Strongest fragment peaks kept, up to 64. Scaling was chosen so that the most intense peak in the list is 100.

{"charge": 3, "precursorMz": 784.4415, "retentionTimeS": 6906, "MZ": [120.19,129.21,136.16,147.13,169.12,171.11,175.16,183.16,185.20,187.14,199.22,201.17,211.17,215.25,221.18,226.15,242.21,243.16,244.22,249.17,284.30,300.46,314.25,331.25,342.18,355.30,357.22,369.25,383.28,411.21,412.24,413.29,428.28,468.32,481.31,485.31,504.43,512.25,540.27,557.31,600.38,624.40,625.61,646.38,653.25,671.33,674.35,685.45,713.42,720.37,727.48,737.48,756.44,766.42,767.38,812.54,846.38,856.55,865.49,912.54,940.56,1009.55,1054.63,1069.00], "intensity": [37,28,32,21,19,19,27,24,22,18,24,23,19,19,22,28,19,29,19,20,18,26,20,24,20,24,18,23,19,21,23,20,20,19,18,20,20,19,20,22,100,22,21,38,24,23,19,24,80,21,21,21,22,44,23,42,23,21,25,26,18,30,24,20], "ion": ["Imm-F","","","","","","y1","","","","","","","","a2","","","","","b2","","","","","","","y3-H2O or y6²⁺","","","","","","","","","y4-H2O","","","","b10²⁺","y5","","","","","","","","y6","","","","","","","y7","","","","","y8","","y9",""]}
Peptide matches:
1. FTPQGEVLLQLANQVLPQISR [0.90]
Mods: none | Monoisotopic mass: 2350.3009 Da | Precursor mass error: +0.8 ppm | Matched intensity: 27% | Bond coverage: 8 of 20 | Residues whose order the peaks leave open: F1-T2, P3-Q10, L11-A12, P17-S20

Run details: The sample was prepared from Salmonella phage SPN3US. Digestion enzyme: trypsin. Measurements were performed with Orbitrap Fusion Lumos as the instrument. Expect fragment mass errors of up to 0.5 m/z.